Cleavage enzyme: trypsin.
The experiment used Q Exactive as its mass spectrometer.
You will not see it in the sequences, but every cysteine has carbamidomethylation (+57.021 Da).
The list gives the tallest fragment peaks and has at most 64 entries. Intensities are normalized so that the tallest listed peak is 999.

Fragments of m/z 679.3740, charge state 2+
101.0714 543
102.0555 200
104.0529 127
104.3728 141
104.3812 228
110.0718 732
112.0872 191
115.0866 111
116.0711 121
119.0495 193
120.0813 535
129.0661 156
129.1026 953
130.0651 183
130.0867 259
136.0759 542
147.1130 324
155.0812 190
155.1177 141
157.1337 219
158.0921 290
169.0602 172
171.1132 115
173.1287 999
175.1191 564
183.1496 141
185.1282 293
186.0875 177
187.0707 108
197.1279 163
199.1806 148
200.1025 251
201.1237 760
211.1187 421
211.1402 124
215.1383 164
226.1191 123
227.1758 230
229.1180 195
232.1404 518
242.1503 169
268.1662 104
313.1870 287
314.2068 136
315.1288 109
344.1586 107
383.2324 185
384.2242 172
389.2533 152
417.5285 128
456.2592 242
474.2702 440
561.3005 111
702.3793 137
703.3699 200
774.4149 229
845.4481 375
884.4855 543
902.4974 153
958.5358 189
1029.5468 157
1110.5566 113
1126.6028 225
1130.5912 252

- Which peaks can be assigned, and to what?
  y1 +R (175.1191), y2 +G (232.1404), y4 +IE (474.2702), y6 +LD (702.3793), y8 +SL (902.4974), b4 (456.2592), b8 (884.4855), b10 +IE (1126.6028), y1-NH3 (158.0921), y3-NH3 (344.1586), b2-NH3 (211.1187), int SLL (314.2068), imm E (102.0555), imm R-NH3 (112.0872)

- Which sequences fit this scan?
  ARIDSLLDIEGR
Estimated confidence: high, 99%

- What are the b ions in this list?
  b4, b8 and b10.

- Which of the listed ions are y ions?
  y1, y2, y4, y6 and y8.

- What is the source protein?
  Acetyl-coenzyme A carboxylase carboxyl transferase subunit beta (accD, A0ABR4RJ60), residues 63 to 74.